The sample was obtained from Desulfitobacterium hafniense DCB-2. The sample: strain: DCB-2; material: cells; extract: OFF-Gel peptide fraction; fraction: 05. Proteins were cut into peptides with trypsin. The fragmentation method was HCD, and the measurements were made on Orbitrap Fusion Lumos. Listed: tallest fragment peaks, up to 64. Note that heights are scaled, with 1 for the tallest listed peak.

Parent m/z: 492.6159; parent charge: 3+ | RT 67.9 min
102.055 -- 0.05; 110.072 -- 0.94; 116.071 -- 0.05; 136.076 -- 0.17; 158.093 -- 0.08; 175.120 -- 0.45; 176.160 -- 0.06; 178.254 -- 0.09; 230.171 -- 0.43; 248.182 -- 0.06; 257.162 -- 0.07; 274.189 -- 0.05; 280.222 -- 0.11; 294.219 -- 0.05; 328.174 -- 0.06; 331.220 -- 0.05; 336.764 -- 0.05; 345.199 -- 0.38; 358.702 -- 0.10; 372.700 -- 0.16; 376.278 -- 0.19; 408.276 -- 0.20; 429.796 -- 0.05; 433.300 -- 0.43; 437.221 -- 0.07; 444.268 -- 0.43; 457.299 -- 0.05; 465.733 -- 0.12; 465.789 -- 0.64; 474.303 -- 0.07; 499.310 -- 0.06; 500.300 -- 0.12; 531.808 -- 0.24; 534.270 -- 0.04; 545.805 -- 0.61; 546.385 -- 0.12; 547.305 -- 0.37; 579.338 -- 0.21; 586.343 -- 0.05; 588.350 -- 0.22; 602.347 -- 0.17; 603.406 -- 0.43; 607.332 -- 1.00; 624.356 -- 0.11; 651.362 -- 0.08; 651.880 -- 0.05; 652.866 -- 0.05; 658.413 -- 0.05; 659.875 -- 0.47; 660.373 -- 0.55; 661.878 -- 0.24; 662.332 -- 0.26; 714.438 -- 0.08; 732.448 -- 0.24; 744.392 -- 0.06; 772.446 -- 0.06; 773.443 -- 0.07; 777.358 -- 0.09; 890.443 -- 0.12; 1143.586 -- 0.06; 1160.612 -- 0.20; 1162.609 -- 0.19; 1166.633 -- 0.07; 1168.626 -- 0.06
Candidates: {"[TMT6plex]-N[Deamidated]VYHEGLGK[TMT6plex]": "almost certain, 99%"}
PTMs: a TMT 6/10/11-plex tag on the N-terminus, deamidation on N1 and a TMT 6/10/11-plex tag on K9 | Theoretical neutral mass: 1474.8186 Da | Species: Desulfitobacterium hafniense | Measured neutral mass: 1474.826 Da
Peaks accounted for:
102.055 -- 0.05 E immonium; 110.072 -- 0.94 H immonium; 116.071 -- 0.05 ?; 136.076 -- 0.17 Y immonium; 158.093 -- 0.08 ?; 175.120 -- 0.45 ?; 176.160 -- 0.06 ?; 178.254 -- 0.09 ?; 230.171 -- 0.43 cleaved tag; 248.182 -- 0.06 ?; 257.162 -- 0.07 ?; 274.189 -- 0.05 ?; 280.222 -- 0.11 ?; 294.219 -- 0.05 ?; 328.174 -- 0.06 ?; 331.220 -- 0.05 ?; 336.764 -- 0.05 ?; 345.199 -- 0.38 b1; 358.702 -- 0.10 ?; 372.700 -- 0.16 b4++; 376.278 -- 0.19 y1; 408.276 -- 0.20 ?; 429.796 -- 0.05 ?; 433.300 -- 0.43 y2; 437.221 -- 0.07 b5++; 444.268 -- 0.43 b2; 457.299 -- 0.05 ?; 465.733 -- 0.12 b6++; 465.789 -- 0.64 ?; 474.303 -- 0.07 ?; 499.310 -- 0.06 ?; 500.300 -- 0.12 ?; 531.808 -- 0.24 ?; 534.270 -- 0.04 ?; 545.805 -- 0.61 ?; 546.385 -- 0.12 y3; 547.305 -- 0.37 ?; 579.338 -- 0.21 a3; 586.343 -- 0.05 ?; 588.350 -- 0.22 ?; 602.347 -- 0.17 ?; 603.406 -- 0.43 y4; 607.332 -- 1.00 b3; 624.356 -- 0.11 ?; 651.362 -- 0.08 ?; 651.880 -- 0.05 ?; 652.866 -- 0.05 ?; 658.413 -- 0.05 ?; 659.875 -- 0.47 ?; 660.373 -- 0.55 ?; 661.878 -- 0.24 ?; 662.332 -- 0.26 ?; 714.438 -- 0.08 y5-H2O; 732.448 -- 0.24 y5; 744.392 -- 0.06 b4; 772.446 -- 0.06 ?; 773.443 -- 0.07 ?; 777.358 -- 0.09 ?; 890.443 -- 0.12 ?; 1143.586 -- 0.06 ?; 1160.612 -- 0.20 ?; 1162.609 -- 0.19 ?; 1166.633 -- 0.07 ?; 1168.626 -- 0.06 ?